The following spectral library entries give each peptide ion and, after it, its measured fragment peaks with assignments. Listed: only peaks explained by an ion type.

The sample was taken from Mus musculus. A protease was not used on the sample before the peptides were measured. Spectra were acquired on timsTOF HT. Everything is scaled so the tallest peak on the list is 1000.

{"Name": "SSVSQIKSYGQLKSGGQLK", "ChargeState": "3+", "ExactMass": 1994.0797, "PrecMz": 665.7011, "masses": [216.097, 256.126, 274.136, 343.160, 350.704, 361.174, 415.753, 428.249, 461.234, 471.220, 489.230, 502.294, 571.314, 574.322, 574.657, 584.305, 589.335, 602.311, 607.680, 608.014, 633.348, 636.690, 659.699, 660.032, 697.394, 697.896, 717.423, 753.935, 754.437, 809.450, 817.968, 830.507, 859.445, 861.482, 902.503, 911.020, 924.996, 946.018, 1015.589], "heights": [93, 258, 139, 116, 101, 201, 138, 88, 78, 158, 210, 195, 82, 79, 399, 83, 865, 220, 273, 464, 371, 79, 134, 516, 547, 577, 500, 259, 379, 119, 97, 169, 127, 1000, 71, 278, 72, 78, 160], "assignment": ["SQ internal", "b3-H2O", "b3", "b4-H2O", "y7-NH3++", "b4", "y8++", "y4-NH3", "a5", "b5-H2O", "b5", "y5", "y6-H2O", "a6", "y16+++", "b6-H2O", "y6", "b6", "y17+++", "y17+++ isotope", "y12++", "y18+++", "precursor-H2O+++", "precursor-NH3+++", "y13++", "y13++ isotope", "y7", "y14++", "y14++ isotope", "y15-NH3++", "y15++", "y8", "b17-H2O++", "y16++", "y17-NH3++", "y17++", "b18++", "y18-NH3++", "y10"]}
Certainty: almost certain, 99%